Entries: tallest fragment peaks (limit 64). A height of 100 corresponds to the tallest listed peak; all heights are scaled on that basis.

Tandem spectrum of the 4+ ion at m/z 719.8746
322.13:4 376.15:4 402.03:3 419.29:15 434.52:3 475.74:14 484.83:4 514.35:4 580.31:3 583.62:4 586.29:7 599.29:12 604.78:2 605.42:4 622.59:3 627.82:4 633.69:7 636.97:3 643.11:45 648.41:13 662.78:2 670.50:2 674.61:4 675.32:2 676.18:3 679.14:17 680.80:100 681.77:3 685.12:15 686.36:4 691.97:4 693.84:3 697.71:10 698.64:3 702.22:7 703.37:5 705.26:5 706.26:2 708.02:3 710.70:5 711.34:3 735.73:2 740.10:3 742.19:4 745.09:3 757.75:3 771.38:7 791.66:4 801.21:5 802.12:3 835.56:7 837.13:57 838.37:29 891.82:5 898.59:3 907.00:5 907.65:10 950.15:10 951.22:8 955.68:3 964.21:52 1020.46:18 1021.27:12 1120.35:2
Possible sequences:
1. [TMT6plex]-HPFASVVAQEVFQSGIIPSDTDFR: 99%
Molecular formula: C128[13C]4H199N32[15N]O39 | Theoretical neutral mass: 2875.4707 Da | Intensity explained: 34% | Cleavages seen: 8 of 23 | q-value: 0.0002 | From protein: Endoplasmic reticulum metallopeptidase 1 (Ermp1, Q3UVK0) | Residues: 302-325 | Protein's organism: Mus musculus
Peak annotations: y2 at 322.13; y7++ or y3-H2O at 419.29; y8++ at 475.74; b10++ at 648.41; b11++ at 697.71; b12++ at 771.38; b13++ at 835.56; y7 at 837.13; b15++ at 907.65; b16++ at 964.21; b17++ or b8-H2O at 1020.46

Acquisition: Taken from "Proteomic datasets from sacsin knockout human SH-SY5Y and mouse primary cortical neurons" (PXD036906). The material is from Mus musculus. Cleaved with trypsin. The experiment used CID for fragmentation. Fragment masses are of low resolution, good to about 0.5 m/z.